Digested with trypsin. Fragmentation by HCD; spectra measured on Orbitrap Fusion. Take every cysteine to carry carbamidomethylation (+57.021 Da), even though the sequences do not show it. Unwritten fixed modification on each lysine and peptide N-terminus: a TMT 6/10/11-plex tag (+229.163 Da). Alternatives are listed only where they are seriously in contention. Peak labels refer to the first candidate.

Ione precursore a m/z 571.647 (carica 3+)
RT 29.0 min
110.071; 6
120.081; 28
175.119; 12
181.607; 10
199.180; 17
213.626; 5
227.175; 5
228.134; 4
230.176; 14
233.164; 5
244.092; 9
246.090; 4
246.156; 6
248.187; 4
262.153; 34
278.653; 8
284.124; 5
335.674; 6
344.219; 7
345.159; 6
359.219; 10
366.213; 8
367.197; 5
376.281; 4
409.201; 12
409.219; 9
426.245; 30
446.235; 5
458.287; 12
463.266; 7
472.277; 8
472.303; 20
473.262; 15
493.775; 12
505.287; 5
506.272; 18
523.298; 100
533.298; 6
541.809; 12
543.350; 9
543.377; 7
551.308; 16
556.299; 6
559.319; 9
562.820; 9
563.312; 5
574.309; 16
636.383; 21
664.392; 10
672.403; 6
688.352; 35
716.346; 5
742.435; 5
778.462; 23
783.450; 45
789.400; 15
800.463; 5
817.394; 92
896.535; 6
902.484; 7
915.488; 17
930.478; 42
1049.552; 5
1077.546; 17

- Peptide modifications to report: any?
  No modifications to list.

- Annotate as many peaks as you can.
  120.08: imm. F; 175.12: y1; 213.63: y4 2+; 244.09: int NE; 262.15: y5 2+; 344.22: b1; 409.22: y4-NH3; 426.25: y4; 473.26: b2; 506.27: y5-NH3; 523.30: y5; 556.30: b3-H2O; 574.31: b3; 636.38: y6; 688.35: b4; 783.45: y7; 789.40: a5; 817.39: b5; 896.54: y8; 902.48: a6; 930.48: b6; 1049.55: a7; 1077.55: b7

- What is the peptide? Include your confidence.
  #1 NETNELFIPPGPR: firm, 99%

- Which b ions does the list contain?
  b1, b2, b3, b4, b5, b6 and b7.

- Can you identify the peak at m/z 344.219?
  The signal at m/z 344.219 is annotated b1: the first residue (N), charge 1+.